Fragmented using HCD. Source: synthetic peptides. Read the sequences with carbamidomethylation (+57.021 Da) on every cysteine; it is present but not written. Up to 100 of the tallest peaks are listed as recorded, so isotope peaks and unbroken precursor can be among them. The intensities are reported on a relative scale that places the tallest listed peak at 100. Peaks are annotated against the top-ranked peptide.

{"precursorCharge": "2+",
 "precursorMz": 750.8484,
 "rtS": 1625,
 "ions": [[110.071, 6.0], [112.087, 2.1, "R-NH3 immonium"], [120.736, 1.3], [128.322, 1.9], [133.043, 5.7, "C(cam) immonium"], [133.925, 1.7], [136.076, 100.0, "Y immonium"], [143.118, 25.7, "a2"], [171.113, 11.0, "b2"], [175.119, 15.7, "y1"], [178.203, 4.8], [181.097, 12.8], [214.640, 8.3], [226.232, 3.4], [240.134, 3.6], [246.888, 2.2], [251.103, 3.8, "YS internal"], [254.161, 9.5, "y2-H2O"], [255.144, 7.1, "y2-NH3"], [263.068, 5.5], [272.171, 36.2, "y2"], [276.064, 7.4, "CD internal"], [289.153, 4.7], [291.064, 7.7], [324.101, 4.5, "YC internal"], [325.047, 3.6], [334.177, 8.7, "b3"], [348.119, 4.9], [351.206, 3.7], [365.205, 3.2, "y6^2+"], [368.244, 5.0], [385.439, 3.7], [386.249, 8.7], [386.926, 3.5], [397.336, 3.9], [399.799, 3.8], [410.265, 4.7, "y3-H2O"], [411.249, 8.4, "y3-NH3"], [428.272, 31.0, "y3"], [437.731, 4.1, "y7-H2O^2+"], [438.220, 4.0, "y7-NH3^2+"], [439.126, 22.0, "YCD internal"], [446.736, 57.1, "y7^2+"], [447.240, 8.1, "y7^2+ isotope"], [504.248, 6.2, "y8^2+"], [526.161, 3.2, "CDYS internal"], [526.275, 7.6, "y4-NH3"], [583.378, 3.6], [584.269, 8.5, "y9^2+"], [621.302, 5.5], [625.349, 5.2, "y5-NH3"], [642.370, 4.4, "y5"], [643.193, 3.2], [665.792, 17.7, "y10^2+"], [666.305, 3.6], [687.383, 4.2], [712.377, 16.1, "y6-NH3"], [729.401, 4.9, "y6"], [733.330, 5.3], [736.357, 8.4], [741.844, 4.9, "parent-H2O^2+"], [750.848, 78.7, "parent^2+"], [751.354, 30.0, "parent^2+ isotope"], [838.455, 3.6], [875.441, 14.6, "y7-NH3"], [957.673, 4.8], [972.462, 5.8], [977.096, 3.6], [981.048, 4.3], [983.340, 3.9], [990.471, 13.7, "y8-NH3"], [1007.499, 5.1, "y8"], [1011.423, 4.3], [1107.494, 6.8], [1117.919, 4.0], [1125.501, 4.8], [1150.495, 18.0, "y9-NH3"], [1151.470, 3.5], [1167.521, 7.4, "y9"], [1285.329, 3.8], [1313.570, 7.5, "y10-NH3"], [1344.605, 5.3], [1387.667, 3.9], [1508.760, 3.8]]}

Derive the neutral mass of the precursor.
1499.682 Da = 2 × (m/z − 1.00728).

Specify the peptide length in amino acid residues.
A total of 12 residues.

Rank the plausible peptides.
GLYCDYSVDRPR
Assignment confidence: confident, 99%
Alternative assignments: none

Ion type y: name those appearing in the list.
y1, y2, y3, y5, y6, y7, y8, y9 and y10.

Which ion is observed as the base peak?
m/z 136.076 is due to Y immonium, that is, the immonium ion of tyrosine.

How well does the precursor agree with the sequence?
With a calculated m/z of 750.8486, the error comes to -0.3 ppm.